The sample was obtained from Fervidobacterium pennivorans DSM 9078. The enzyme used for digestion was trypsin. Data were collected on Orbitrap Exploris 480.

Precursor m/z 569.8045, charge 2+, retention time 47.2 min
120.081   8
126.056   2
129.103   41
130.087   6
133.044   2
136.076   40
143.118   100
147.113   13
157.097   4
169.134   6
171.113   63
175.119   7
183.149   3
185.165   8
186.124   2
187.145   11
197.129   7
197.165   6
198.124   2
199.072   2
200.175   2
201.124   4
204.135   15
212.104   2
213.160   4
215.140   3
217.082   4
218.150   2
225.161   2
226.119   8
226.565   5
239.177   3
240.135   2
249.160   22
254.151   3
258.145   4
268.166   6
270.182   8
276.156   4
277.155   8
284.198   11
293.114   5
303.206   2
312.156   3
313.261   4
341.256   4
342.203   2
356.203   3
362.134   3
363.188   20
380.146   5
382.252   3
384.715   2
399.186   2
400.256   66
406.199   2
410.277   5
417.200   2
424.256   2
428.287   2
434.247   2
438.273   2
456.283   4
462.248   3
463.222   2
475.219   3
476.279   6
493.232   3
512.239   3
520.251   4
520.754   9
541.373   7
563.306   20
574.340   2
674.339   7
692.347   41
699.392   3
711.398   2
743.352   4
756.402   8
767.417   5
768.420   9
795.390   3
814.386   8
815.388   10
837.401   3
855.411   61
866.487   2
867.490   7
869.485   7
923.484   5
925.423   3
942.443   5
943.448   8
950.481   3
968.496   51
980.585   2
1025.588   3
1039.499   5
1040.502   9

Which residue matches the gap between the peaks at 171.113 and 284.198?
Gap 113.085: leucine or isoleucine (L/I), residue mass 113.084.

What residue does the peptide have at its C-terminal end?
K = lysine.

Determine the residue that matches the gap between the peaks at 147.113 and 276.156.
A difference of 129.043 is observed; it matches glutamate (E), residue mass 129.043.

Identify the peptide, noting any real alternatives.
AVLYESLSEK, 0.99

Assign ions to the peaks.
129.103 y1-H2O, 130.087 y1-NH3, 136.076 imm. Y, 143.118 a2, 147.113 y1, 171.113 b2, 185.165 internal VL-CO, 199.072 internal ES-H2O, 201.124 internal SL, 213.160 internal VL, 217.082 internal ES, 249.160 internal LY-CO, 258.145 y2-H2O, 276.156 y2, 277.155 internal LY, 284.198 b3, 293.114 internal YE, 362.134 internal YES-H2O, 363.188 y3, 380.146 internal YES, 406.199 internal LYE, 417.200 internal ESLS, 493.232 internal LYES, 563.306 y5, 674.339 y6-H2O, 692.347 y6, 837.401 y7-H2O, 855.411 y7, 950.481 y8-H2O, 968.496 y8